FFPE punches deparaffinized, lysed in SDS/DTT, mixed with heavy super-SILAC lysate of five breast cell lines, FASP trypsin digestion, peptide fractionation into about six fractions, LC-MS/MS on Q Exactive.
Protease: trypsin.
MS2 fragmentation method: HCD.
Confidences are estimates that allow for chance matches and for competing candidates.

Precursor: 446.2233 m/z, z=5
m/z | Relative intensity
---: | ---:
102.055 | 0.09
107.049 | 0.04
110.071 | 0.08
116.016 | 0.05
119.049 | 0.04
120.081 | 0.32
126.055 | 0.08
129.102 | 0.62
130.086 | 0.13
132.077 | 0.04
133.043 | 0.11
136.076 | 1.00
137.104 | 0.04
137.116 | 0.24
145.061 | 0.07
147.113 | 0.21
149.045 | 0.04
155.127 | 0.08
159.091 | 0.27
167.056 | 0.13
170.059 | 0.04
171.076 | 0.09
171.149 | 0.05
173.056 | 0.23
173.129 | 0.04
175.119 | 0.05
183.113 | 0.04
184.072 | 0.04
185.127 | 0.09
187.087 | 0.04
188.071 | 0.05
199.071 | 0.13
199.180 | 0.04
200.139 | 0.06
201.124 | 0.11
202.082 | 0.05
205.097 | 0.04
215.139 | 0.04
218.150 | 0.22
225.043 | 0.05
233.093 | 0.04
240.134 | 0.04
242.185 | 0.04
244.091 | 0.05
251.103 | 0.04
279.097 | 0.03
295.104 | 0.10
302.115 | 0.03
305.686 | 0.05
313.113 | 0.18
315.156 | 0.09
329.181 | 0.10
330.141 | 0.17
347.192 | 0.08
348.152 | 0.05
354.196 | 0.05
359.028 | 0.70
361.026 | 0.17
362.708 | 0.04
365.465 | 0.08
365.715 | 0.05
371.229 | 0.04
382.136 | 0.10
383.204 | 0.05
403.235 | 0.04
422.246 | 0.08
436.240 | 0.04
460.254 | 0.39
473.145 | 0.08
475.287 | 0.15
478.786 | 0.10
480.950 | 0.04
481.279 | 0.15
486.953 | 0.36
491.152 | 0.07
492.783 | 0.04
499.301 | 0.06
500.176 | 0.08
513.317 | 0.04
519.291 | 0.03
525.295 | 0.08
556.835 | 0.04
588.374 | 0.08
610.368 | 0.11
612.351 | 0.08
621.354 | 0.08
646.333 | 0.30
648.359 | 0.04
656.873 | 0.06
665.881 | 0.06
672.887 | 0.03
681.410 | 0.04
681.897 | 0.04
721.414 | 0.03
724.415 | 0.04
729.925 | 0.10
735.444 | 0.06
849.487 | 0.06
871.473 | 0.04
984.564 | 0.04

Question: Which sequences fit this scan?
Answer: ESNC[Carbamidomethyl]YDPERVKNFLKEAK
Certainty: 99%

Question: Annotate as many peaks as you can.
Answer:
147.113,y1
218.150,y2
347.192,y3
475.287,y4
588.374,y5
735.444,y6
849.487,y7
729.925,y12++
486.953,y12+++
525.295,y13+++
491.152,b4
129.102,y1-H2O
130.086,y1-NH3
200.139,y2-H2O
201.124,y2-NH3
329.181,y3-H2O
672.887,y11-NH3++
721.414,y12-NH3++
199.071,b2-H2O
313.113,b3-H2O
473.145,b4-H2O
102.055,a1
371.229,int LKE
383.204,int PER
513.317,int ERVK
610.368,int PERVK
724.415,int PERVKN
120.081,F immonium
133.043,C(cam) immonium
136.076,Y immonium